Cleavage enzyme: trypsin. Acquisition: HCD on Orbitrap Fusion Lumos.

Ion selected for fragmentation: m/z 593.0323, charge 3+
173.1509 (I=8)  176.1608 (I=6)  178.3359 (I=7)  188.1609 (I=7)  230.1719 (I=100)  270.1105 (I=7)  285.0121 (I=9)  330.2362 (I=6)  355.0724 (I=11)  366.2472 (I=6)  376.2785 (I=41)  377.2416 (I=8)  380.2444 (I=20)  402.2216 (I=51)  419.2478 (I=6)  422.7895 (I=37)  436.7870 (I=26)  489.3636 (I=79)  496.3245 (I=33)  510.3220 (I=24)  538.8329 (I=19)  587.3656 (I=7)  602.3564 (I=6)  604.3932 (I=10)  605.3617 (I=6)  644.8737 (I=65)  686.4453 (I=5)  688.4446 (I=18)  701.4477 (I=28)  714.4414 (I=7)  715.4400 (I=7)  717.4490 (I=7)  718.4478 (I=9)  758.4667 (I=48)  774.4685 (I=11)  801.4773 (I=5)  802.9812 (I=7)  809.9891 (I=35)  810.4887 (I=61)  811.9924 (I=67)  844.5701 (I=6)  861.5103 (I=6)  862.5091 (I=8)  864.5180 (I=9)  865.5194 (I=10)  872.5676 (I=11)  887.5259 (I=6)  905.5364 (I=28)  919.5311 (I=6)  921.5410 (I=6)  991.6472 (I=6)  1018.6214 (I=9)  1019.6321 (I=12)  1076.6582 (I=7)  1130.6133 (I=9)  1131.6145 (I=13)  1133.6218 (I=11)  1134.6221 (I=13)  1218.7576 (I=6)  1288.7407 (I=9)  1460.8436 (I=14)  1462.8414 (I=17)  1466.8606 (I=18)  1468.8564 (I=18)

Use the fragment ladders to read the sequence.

Converting the precursor at m/z 593.0323 (3+) to neutral mass gives 1776.075 Da.

We read the y series from the C-terminus, starting from water plus a proton (19.018):
y1 376.2785: +357.2607 = K(+229.16)
y2 489.3636: +113.0851 = L/I
y3 604.3932: +115.0296 = D
y4 701.4477: +97.0545 = P
y5 758.4667: +57.0190 = G
y6 905.5364: +147.0697 = F
y7 1018.6214: +113.0850 = L/I
MH+ - last y ion: 758.46 = a gap that this step does not resolve

The b ions, taken from the N-terminus, build up from a proton (1.007):
b2 402.2216: +401.2143 = a gap (could be D + G, after taking off the terminal +229.16, in either order)
b4 872.5676: +470.3460 = a gap (could be K(+229.16) + L/I, in either order)
b5 1019.6321: +147.0645 = F
b6 1076.6582: +57.0261 = G
b8 1288.7407: +212.0825 = a gap (could be D + P, in either order)
(MH+ - H2O) less the final b ion: 470.33 = a gap (could be K(+229.16) + L/I, in either order)

The complement of y 1018.6214 lies 357.25 from b 402.2216: K(+229.16)

That gives [401.2143]K(+229.16)LFGPDLK(+229.16); these steps do not settle the rest. Each L may be isoleucine.

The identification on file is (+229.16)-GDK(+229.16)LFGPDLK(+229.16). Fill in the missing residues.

- (+229.16)-GD: calculated 401.211, observed 401.2143
Calculated mass 1776.075 Da; observed 1776.075 Da.

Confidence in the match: almost certain, 99%
Peak identities:
- cleaved tag, 230.1719
- int. GPD, 270.1105
- y1+, 376.2785
- b3++, 380.2444
- b2+, 402.2216
- b4++, 436.7870
- y2+, 489.3636
- b5++, 510.3220
- b6++, 538.8329
- b7++, 587.3656
- y3+, 604.3932
- b8++, 644.8737
- y8++, 688.4446
- y4+, 701.4477
- y5+, 758.4667
- a4+, 844.5701
- b4+, 872.5676
- y6-H2O+, 887.5259
- y6+, 905.5364
- a5+, 991.6472
- y7+, 1018.6214
- b5+, 1019.6321
- b6+, 1076.6582
- b8+, 1288.7407